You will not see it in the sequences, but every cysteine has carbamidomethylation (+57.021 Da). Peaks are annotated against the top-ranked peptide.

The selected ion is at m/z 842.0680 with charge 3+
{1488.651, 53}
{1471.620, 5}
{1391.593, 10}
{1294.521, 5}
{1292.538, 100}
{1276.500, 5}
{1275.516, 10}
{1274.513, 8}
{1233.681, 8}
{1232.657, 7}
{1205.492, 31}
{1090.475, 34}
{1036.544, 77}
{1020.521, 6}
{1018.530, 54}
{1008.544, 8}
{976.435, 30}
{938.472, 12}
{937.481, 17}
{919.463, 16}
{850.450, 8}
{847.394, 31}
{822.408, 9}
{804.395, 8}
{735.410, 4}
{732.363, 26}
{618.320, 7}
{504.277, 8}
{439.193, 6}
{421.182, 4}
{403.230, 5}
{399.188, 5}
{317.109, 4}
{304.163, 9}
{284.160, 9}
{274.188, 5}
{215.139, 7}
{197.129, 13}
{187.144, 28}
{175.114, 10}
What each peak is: 1292.538 is y11; 1036.544 is b10; 1018.530 is b10-H2O; 1488.651 is y13; 1090.475 is y9; 1205.492 is y10; 847.394 is y7; 976.435 is y8; 187.144 is a2; 732.363 is y6; 937.481 is b9; 919.463 is b9-H2O; 197.129 is b2-H2O; 1391.593 is y12; 1275.516 is y11-NH3; 304.163 is y2; 284.160 is internal-SVP; 850.450 is b8; 1274.513 is y11-H2O; 1008.544 is a10; 504.277 is y4; 215.139 is b2; 618.320 is y5; 1232.657 is b12; 439.193 is internal-VHDS; 399.188 is internal-DSVP; 1471.620 is y13-NH3; 403.230 is y3; 317.109 is internal-SN(deam)N; 735.410 is b7
Putative peptide: TIGNLVHDSVPVSN(deam)NEDNNTVER (probable)
Modified residues: deamidation on N14
Formula: C103H166N32O42
Theoretical neutral mass: 2523.1837 Da
Share of listed intensity explained: 90%
From protein: serine--tRNA ligase (SMACR_07013, A0A8S8ZA81)
Taxon: Sordaria macrospora
Observed mass: 2523.182 Da
Residues whose order the peaks leave open: T1-I2, G3-H7, E22-R23

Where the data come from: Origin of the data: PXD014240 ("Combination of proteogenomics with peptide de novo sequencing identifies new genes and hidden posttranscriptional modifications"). Derived from Sordaria macrospora. Sample details: strain: R19027 (wild type); genotype: wild type; genome: PRJNA391581; material: mycelium; time: 7 days; medium: BMM liquid medium; method: trypsin digestion, pH 8. The proteins had been digested by trypsin.